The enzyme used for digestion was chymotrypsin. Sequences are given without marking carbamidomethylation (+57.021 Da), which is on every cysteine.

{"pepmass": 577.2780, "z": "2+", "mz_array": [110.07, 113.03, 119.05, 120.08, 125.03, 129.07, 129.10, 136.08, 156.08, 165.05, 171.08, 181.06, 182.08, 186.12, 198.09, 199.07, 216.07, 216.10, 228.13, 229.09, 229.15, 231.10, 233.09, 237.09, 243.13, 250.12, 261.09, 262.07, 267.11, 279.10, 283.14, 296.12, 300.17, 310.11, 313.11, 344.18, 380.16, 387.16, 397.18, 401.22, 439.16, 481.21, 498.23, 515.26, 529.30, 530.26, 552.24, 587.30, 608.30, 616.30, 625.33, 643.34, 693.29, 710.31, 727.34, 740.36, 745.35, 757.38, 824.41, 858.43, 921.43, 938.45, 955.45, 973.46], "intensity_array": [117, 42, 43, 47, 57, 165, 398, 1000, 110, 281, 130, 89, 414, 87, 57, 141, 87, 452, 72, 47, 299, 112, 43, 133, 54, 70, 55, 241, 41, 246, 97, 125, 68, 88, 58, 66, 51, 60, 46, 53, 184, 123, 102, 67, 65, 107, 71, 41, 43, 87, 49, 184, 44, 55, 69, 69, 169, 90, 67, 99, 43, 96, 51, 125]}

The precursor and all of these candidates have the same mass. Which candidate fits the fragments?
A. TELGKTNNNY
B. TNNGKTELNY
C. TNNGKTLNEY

B

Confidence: 0.99
Identified fragments:
* 136.08 = immonium Y
* 182.08 = y1
* 186.12 = int GK
* 198.09 = b2-H2O
* 199.07 = b2-NH3
* 216.10 = b2
* 228.13 = int LN
* 229.09 = int NN
* 231.10 = int TE
* 243.13 = int EL
* 279.10 = y2-NH3
* 296.12 = y2
* 300.17 = int NGK
* 313.11 = b3-NH3
* 344.18 = int TEL
* 387.16 = b4
* 401.22 = int NGKT
* 498.23 = b5-NH3
* 515.26 = b5
* 616.30 = b6
* 727.34 = b7-H2O
* 745.35 = b7
* 824.41 = y7
* 858.43 = b8
* 921.43 = y8-NH3
* 938.45 = y8
* 955.45 = b9-NH3